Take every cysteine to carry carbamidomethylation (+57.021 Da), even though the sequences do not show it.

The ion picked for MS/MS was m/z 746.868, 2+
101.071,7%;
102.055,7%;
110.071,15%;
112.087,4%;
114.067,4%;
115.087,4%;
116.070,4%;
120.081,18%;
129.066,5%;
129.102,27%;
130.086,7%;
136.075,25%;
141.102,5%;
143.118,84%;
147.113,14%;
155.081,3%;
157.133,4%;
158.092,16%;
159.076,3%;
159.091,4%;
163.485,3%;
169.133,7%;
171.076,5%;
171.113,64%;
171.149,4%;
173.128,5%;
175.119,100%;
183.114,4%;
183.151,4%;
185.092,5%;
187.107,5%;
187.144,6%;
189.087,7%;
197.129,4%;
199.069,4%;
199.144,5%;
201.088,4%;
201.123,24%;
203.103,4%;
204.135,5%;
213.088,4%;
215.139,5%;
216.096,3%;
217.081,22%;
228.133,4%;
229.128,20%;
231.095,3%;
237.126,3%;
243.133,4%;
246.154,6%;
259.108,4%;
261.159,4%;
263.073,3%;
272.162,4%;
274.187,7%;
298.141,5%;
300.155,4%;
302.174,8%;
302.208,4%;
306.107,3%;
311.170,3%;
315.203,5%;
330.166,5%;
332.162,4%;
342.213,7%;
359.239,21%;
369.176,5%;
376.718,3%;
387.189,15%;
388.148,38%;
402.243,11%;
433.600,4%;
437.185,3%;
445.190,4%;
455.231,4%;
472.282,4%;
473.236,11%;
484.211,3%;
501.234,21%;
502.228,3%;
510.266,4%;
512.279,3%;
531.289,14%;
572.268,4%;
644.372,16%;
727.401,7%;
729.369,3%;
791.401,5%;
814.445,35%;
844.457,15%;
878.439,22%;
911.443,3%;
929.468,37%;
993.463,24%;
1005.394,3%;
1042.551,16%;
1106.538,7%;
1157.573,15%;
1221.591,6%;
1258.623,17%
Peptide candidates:
1) AVTDLDSM[Oxidation]LEQVR (99%)
Monoisotopic mass: 1491.7239 Da
Share of listed intensity explained: 51%
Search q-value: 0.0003
Protein match: AAA+ ATPase domain-containing protein (PTTT1_LOCUS62, A0A8J9X0E9)
Protein positions: 35-47
Ion assignments: {"101.071": "imm. Q", "102.055": "imm. E", "112.087": "imm. R-NH3", "143.118": "a2", "158.092": "y1-NH3", "171.113": "b2", "175.119": "y1", "272.162": "b3", "274.187": "y2", "330.166": "int. TDL", "369.176": "b4-H2O", "387.189": "b4", "402.243": "y3", "445.190": "int. TDLD", "531.289": "y4", "644.372": "y5", "791.401": "y6", "814.445": "y7-CH4SO", "878.439": "y7", "929.468": "y8-CH4SO", "993.463": "y8", "1042.551": "y9-CH4SO", "1106.538": "y9", "1157.573": "y10-CH4SO", "1221.591": "y10", "1258.623": "y11-CH4SO"}

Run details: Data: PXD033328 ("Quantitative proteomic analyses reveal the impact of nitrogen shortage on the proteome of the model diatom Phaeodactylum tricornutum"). Species of origin: Phaeodactylum tricornutum. Recorded for this sample: strain: Pt1 CCMP2561; material: cells; time: 7 days. For digestion, trypsin was used. Instrument and fragmentation method: Q Exactive HF, HCD.